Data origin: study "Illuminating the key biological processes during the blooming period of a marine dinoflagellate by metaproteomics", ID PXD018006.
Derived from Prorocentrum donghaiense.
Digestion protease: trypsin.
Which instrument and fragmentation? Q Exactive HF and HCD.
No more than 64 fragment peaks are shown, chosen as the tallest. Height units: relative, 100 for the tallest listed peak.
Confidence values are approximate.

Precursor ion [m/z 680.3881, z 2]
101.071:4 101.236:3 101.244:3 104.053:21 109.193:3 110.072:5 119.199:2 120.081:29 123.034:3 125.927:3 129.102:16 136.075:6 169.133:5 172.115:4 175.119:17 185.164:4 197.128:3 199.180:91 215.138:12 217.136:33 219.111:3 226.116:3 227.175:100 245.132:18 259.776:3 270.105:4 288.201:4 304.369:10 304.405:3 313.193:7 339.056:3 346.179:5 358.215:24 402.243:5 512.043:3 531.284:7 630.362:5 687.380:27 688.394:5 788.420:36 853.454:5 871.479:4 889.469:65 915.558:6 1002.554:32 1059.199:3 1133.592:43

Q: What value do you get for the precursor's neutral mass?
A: In daltons, 1358.762, from (m/z − 1.00728) × 2.

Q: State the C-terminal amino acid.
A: Residue: arginine (R).

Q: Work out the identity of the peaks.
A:
ion	m/z
y1	175.119
y2	288.201
y3	402.243
y4	531.284
y5	630.362
y6	687.380
y7	788.420
y8	889.469
y9	1002.554
y10	1133.592
b2	227.175
b3	358.215
a2	199.180
int(LT-H2O)	197.128
int(LT)	215.138
int(IM-CO)	217.136
int(IM)	245.132
int(MLT)	346.179
imm M	104.053

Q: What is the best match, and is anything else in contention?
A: LIMLTTGVENIR
Estimated probability: 0.99
Runners-up: none found